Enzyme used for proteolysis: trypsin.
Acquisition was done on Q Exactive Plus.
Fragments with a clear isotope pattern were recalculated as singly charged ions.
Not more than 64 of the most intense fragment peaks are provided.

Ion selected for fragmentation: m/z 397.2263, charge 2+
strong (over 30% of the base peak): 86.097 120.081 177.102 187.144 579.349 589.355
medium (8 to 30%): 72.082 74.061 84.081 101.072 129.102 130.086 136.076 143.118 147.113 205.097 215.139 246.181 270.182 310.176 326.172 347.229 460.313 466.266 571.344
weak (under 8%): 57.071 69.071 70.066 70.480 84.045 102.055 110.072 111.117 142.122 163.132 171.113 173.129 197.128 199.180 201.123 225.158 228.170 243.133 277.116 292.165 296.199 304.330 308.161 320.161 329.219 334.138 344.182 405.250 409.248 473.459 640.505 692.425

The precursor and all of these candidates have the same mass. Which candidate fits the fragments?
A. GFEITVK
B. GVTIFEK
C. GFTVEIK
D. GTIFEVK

The answer is A, GFEITVK.

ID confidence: 99%
Annotation:
  147.113 y1+ +K
  246.181 y2+ +V
  347.229 y3+ +T
  460.313 y4+ +I
  589.355 y5+ +E
  205.097 b2+ +GF
  334.138 b3+ +E
  129.102 y1-H2O+
  130.086 y1-NH3+
  228.170 y2-H2O+
  329.219 y3-H2O+
  571.344 y5-H2O+
  177.102 a2+
  173.129 internal TV-CO
  187.144 internal IT-CO
  197.128 internal IT-H2O
  201.123 internal TV
  215.139 internal IT
  243.133 internal EI
  277.116 internal FE
  326.172 internal EIT-H2O
  344.182 internal EIT
  72.082 immonium V
  74.061 immonium T
  84.045 immonium E-H2O
  84.081 immonium K-NH3
  86.097 immonium L/I
  102.055 immonium E
  120.081 immonium F